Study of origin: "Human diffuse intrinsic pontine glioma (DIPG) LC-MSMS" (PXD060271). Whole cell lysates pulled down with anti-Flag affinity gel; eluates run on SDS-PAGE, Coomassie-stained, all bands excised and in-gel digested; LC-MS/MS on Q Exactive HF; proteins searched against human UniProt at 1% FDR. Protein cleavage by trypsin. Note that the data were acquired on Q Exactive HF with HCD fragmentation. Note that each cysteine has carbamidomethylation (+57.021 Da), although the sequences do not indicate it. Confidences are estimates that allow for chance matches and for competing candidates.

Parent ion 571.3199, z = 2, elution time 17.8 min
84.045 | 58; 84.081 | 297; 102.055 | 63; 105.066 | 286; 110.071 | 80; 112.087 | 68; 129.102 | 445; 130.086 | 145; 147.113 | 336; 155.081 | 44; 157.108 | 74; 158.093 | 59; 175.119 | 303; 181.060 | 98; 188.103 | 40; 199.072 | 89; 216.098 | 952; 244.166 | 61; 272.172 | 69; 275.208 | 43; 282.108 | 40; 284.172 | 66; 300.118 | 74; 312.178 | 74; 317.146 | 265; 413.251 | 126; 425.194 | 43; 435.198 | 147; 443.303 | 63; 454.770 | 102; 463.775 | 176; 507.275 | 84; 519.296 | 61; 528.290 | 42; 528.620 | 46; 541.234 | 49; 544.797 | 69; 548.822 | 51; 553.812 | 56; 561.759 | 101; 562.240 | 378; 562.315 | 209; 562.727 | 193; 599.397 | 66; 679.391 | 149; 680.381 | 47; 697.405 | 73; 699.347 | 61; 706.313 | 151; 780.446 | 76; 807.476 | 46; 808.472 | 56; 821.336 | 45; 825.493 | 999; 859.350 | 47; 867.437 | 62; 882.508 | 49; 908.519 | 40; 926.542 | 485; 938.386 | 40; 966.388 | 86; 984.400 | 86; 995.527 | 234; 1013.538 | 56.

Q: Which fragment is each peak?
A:
147.113  y1
275.208  y2
599.397  y5
825.493  y7
413.251  y7^2+
926.542  y8
463.775  y8^2+
216.098  b2
317.146  b3
699.347  b6
867.437  b8
995.527  b9
129.102  y1-18
130.086  y1-17
807.476  y7-18
808.472  y7-17
454.770  y8-18^2+
519.296  y9-17^2+
199.072  b2-17
300.118  b3-17
188.103  a2
562.315  precursor-18^2+
679.391  PERPAK internal
84.045  imm E-18
84.081  imm K-17
102.055  imm E
112.087  imm R-17

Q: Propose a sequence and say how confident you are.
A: SQTPERPAKK
Match confidence: very strong

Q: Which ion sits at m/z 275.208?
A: The peak at m/z 275.208 comes from y2, that is, the last 2 residues (KK), charge 1+.

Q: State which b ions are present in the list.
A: b2, b3, b6, b8 and b9.